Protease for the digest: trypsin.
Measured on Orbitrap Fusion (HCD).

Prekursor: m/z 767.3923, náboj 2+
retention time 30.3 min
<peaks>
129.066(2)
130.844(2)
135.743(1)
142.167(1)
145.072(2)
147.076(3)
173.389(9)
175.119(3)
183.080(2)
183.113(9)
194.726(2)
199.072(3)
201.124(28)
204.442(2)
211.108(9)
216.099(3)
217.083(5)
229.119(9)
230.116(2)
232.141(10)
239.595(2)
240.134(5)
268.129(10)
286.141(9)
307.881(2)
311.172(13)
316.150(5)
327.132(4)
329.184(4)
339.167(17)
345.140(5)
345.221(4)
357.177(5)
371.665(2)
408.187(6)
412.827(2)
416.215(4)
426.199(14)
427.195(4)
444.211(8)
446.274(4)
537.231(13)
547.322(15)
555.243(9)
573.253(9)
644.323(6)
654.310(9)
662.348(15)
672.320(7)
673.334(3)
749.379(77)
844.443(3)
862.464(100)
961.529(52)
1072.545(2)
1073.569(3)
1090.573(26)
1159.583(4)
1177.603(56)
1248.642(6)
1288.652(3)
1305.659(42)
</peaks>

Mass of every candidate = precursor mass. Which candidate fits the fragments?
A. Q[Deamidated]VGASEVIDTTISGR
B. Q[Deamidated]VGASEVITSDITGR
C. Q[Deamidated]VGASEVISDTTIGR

Option C: Q[Deamidated]VGASEVISDTTIGR. Matched fragment ions of the b and y series: 15 for A, 16 for B and 19 for C.

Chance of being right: 0.99
Assignments:
129.066,int. GA
175.119,y1
199.072,int. SE-18
201.124,a2
211.108,b2-18
216.099,int. GAS
217.083,int. SE
229.119,b2
232.141,y2
268.129,b3-18
286.141,b3
316.150,int. SEV
329.184,a4
339.167,b4-18
345.140,int. GASE
345.221,y3
357.177,b4
416.215,a5
426.199,b5-18
444.211,b5
446.274,y4
547.322,y5
555.243,b6-18
573.253,b6
644.323,a7
654.310,b7-18
662.348,y6
672.320,b7
749.379,y7
844.443,y8-18
862.464,y8
961.529,y9
1090.573,y10
1177.603,y11
1248.642,y12
1288.652,y13-17
1305.659,y13